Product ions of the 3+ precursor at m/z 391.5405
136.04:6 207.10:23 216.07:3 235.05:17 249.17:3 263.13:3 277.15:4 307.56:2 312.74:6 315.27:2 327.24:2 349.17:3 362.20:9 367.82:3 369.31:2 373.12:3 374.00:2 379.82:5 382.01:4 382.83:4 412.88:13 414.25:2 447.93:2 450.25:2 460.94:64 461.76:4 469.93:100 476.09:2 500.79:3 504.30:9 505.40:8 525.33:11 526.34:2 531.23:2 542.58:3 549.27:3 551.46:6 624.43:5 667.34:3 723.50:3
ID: AYNTVVPHSGK
Certainty: 99%
Theoretical neutral mass: 1171.5986 Da | Matched intensity: 79% | Backbone bonds with an ion: 6 of 10 | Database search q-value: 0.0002
Interpreted peaks: y(5) at 525.33 | y(5) 2+ at 263.13 | y(6) at 624.43 | y(6) 2+ at 312.74 | y(7) at 723.50 | y(7) 2+ at 362.20 | y(8) 2+ at 412.88 | y(9) 2+ at 469.93 | y(10) 2+ at 551.46 | b(2) at 235.05 | b(3) at 349.17 | b(4) at 450.25 | b(5) at 549.27 | y(9)-H2O 2+ at 460.94 | a(2) at 207.10 | Y immonium at 136.04 | y(5) 13C at 526.34

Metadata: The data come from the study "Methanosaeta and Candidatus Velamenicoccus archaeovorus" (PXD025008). Recorded for this sample: run type: fraction series; organism: Methanosaeta and Candidatus Velamenicoccus archaeovorus (enrichment culture); material: cells; medium: methanogenic medium with limonene as carbon source; extract: 10 000 S pellet (10kS cells); fraction: gel slice 04. Peptides were generated by digestion with trypsin. Instrument = LTQ Orbitrap Velos; fragmentation = CID. Fragments were measured at unit resolution, so match them within 0.5 m/z.